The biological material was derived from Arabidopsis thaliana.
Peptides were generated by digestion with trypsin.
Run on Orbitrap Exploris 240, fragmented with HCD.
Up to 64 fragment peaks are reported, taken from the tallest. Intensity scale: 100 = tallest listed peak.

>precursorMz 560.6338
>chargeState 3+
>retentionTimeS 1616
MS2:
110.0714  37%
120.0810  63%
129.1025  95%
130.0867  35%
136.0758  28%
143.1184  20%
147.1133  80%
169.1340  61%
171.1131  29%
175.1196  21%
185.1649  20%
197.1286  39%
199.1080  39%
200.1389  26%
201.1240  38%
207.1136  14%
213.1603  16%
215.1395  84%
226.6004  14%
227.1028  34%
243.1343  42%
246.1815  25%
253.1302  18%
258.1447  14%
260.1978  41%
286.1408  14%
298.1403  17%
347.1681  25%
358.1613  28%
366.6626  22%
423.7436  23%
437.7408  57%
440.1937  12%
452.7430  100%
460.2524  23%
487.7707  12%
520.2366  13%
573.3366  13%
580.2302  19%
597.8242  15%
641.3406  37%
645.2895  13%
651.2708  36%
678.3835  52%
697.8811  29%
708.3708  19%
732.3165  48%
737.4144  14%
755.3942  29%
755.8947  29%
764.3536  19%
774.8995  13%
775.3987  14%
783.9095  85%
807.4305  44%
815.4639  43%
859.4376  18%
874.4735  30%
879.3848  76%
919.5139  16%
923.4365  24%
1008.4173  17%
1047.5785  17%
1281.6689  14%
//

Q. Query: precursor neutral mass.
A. Result 1678.880 Da; calc: (m/z − 1.00728) × 3.

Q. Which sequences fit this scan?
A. IGN[Deamidated]LSFQNYRPNKK (0.99)

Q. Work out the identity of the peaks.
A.
147.1133 → y(1) +K
919.5139 → y(7)
1047.5785 → y(8) +Q
597.8242 → y(9) 2+ +F
1281.6689 → y(10) +S
641.3406 → y(10) 2+
697.8811 → y(11) 2+ +L
755.3942 → y(12) 2+ +N[Deamidated]
783.9095 → y(13) 2+ +G
171.1131 → b(2) +IG
286.1408 → b(3) +N[Deamidated]
129.1025 → y(1)-H2O
130.0867 → y(1)-NH3
774.8995 → y(13)-H2O 2+
775.3987 → y(13)-NH3 2+
143.1184 → a(2)
258.1447 → a(3)
120.0810 → Imm-F
136.0758 → Imm-Y
755.8947 → y(12) 2+ M+1